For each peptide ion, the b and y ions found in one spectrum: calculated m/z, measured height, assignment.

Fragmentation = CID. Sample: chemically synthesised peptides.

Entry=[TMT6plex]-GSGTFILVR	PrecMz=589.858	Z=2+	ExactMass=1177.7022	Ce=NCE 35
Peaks
175.119  17 y1
274.187  4 y2
287.192  5 b1
374.224  6 b2
387.271  6 y3
431.245  3 b3
500.355  4 y4
532.293  13 b4
647.424  6 y5
679.361  73 b5
748.472  7 y6
792.445  100 b6
805.493  13 y7
892.525  10 y8
905.529  91 b7
1004.598  51 b8

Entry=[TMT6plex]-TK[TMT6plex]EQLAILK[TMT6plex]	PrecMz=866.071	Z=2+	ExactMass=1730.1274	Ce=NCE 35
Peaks
331.218  7 b1
376.276  100 y1
473.292  18 b4(2+)
489.360  74 y2
522.337  2 y7(2+)
529.834  22 b5(2+)
565.353  49 b6(2+)
602.444  38 y3
621.895  45 b7(2+)
673.481  33 y4
678.437  19 b8(2+)
688.476  31 b2
700.966  30 y8(2+)
786.565  59 y5
817.518  63 b3
914.624  24 y6
945.577  38 b4
1043.666  21 y7
1058.661  43 b5
1129.698  72 b6
1242.782  75 b7
1355.866  54 b8
1400.924  9 y8

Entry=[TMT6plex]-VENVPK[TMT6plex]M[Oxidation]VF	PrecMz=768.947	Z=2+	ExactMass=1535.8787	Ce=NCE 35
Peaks
329.239  21 b1
385.228  1 y4(2+)
412.190  1 y3
433.754  2 y5(2+)
458.281  35 b2
540.310  3 y7(2+)
563.355  54 b6(2+)
572.324  52 b3
604.831  46 y8(2+)
636.873  89 b7(2+)
671.393  99 b4
686.407  100 b8(2+)
866.501  81 y5
965.569  11 y6
1079.612  27 y7
1125.703  2 b6
1208.655  22 y8

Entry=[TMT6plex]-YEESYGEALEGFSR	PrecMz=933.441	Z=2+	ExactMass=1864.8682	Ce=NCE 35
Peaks
393.234  35 b1
409.219  2 y3
466.241  92 y4
522.276  62 b2
595.283  15 y5
651.319  80 b3
708.367  17 y6
737.328  3 y13(2+)
738.351  39 b4
779.405  94 y7
901.414  68 b5
908.447  12 y8
958.436  23 b6
965.469  47 y9
1087.478  94 b7
1128.532  35 y10
1158.515  65 b8
1215.564  100 y11
1271.599  46 b9
1344.607  62 y12
1400.642  98 b10
1457.663  17 b11
1473.649  53 y13
1604.732  13 b12
1691.764  22 b13

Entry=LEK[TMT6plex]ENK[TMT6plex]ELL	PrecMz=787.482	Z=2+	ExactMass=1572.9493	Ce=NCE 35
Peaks
487.790  2 y6(2+)
600.392  18 b3
665.393  100 b7(2+)
666.419  72 y7(2+)
721.935  52 b8(2+)
729.434  12 b4
730.940  41 y8(2+)
731.486  19 y4
843.477  5 b5
845.529  14 y5
974.572  5 y6